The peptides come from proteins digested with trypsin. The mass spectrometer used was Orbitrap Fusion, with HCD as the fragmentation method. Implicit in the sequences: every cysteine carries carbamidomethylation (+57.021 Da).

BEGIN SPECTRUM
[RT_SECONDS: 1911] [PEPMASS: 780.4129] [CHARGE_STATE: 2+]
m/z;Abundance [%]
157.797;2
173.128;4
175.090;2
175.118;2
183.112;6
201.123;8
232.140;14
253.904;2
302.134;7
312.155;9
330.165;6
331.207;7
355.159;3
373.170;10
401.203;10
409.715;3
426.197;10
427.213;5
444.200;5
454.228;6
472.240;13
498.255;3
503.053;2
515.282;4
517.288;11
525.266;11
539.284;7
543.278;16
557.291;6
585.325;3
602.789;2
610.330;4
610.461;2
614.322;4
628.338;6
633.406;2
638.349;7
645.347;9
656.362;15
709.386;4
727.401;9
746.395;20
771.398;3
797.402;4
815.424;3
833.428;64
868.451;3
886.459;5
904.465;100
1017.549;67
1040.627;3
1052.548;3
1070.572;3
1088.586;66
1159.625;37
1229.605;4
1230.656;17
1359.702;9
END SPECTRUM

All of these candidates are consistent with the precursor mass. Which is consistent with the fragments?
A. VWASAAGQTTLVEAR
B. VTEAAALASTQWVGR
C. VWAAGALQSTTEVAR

VTEAAALASTQWVGR, choice B. b and y ions with a match: 1 for A, 21 for B and 1 for C.

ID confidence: 0.99
Fragment annotation:
a2: 173.128
y1: 175.118
b2-18: 183.112
b2: 201.123
y2: 232.140
internal-TEA: 302.134
b3-18: 312.155
b3: 330.165
y3: 331.207
internal-TEAA: 373.170
b4: 401.203
b5-18: 454.228
b5: 472.240
a6: 515.282
y4: 517.288
b6-18: 525.266
b6: 543.278
b7-18: 638.349
y5: 645.347
b7: 656.362
b8-18: 709.386
b8: 727.401
y6: 746.395
y7-18: 815.424
y7: 833.428
y8-18: 886.459
y8: 904.465
y9: 1017.549
y10-18: 1070.572
y10: 1088.586
y11: 1159.625
b12: 1229.605
y12: 1230.656
y13: 1359.702